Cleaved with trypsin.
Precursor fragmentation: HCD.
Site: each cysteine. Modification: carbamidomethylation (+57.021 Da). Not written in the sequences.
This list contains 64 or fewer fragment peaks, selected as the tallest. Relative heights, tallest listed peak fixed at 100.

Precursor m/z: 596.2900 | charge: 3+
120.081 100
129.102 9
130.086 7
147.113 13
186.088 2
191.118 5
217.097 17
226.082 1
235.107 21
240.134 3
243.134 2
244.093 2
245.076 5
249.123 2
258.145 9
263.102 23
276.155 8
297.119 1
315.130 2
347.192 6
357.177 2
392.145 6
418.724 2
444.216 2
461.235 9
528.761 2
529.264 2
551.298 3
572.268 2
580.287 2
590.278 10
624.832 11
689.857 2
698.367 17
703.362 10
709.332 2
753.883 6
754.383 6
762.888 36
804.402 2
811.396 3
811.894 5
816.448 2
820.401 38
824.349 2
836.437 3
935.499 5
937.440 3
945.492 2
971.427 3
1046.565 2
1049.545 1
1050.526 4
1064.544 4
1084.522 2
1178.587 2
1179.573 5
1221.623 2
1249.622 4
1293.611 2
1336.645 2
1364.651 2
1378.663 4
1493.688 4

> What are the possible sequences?
FDEFFRELLENAEK
ID confidence: 99%

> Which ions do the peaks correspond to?
147.113 y1
276.155 y2
347.192 y3
461.235 y4
590.278 y5
703.362 y6
816.448 y7
945.492 y8
551.298 y9^2
624.832 y10^2
698.367 y11^2
762.888 y12^2
820.401 y13^2
263.102 b2
392.145 b3
971.427 b7
129.102 y1-H2O
130.086 y1-NH3
258.145 y2-H2O
572.268 y5-H2O
689.857 y11-NH3^2
753.883 y12-H2O^2
811.396 y13-H2O^2
1179.573 b9-H2O
235.107 a2
186.088 NA internal
226.082 EN-H2O internal
243.134 EL internal
244.093 EN internal
245.076 DE internal
297.119 ENA-H2O internal
315.130 ENA internal
357.177 LEN internal
580.287 EFFR internal
120.081 immonium F
754.383 y12-H2O^2 iso1
811.894 y13-H2O^2 iso1